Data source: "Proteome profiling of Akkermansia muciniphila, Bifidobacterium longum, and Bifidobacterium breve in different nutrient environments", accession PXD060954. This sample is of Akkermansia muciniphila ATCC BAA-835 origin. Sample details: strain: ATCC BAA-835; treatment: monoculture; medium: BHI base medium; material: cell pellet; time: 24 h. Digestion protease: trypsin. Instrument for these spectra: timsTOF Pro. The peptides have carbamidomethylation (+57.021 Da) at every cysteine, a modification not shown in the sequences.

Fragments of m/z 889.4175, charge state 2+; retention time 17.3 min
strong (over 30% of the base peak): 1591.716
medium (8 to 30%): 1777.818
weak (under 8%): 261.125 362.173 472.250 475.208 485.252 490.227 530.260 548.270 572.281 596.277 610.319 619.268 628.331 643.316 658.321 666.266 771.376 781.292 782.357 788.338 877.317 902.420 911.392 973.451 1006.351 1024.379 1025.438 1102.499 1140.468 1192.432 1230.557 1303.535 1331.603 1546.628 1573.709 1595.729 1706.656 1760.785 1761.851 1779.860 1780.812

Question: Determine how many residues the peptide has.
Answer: 15 residues.

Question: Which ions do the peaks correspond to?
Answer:
485.252	y3+ +FYR
572.281	y4+ +S
643.316	y5+ +A
771.376	y6+ +Q
902.420	y7+ +M
973.451	y8+ +A
1102.499	y9+ +E
1230.557	y10+ +Q
1331.603	y11+ +T
1591.716	y13+ +PY
548.270	b5+
1573.709	y13-H2O+
530.260	b5-H2O+
658.321	b6-H2O+
788.338	b7-NH3+
1777.818	prec+
261.125	int. PY
362.173	int. PYT
490.227	int. PYTQ
619.268	int. PYTQE

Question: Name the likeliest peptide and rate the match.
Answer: SVPYTQEAMQASFYR
ID confidence: 90%
Other candidates: none in contention